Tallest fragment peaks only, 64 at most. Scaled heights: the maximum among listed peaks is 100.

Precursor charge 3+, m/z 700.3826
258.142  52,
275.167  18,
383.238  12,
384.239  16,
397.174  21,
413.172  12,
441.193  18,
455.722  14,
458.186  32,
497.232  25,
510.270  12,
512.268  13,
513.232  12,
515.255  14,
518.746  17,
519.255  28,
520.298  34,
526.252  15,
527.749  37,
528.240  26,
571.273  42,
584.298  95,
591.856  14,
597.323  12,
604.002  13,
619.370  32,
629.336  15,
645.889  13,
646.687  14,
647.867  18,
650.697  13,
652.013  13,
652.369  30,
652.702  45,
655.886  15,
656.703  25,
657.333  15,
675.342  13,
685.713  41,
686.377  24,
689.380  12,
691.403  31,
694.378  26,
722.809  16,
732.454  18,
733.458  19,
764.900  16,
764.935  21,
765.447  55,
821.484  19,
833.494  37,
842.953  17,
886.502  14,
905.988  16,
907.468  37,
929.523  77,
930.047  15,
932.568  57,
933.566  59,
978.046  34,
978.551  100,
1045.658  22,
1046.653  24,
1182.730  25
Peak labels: y3 +HVK 383.238; y4 +H 520.298; y5 +V 619.370; y6 +I 732.454; y7 +T 833.494; y8 +V 932.568; y9 +I 1045.658; y10 +H 1182.730; y10++ 591.856; y11++ +Q 655.886; y12++ +A 691.403; y13++ +F 764.935; y14++ +L 821.484; y16++ +SE 929.523; y17++ +P 978.046; y17+++ 652.369; b4 458.186; b5 +L 571.273; b9++ 527.749; b10++ +I 584.298; b9-H2O++ 518.746; b12-H2O++ 675.342; precursor-H2O+++ 694.378; y17+++ M+1 652.702; y8 M+1 933.566; y9 M+1 1046.653
Putative IDs:
1) [+57.0215]-SPSELFAQHIVTIVHHVK	probable, 85%
2) anything else	unlikely, 15%
Molecular formula: C96H151N27O26
Calculated mass: 2098.1324 Da
Matched intensity: 51%
Bonds covered: 14 of 17
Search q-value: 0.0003
Source protein: Thyroid hormone receptor-associated protein 3 (THRAP3, Q9Y2W1)
Precursor neutral mass: 2098.126 Da

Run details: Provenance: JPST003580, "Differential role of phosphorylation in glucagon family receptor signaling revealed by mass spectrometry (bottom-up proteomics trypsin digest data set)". The sample comes from Homo sapiens. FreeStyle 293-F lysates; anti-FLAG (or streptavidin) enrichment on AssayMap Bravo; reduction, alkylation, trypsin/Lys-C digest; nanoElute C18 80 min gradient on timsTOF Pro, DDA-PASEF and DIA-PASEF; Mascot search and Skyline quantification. The sample was digested using trypsin.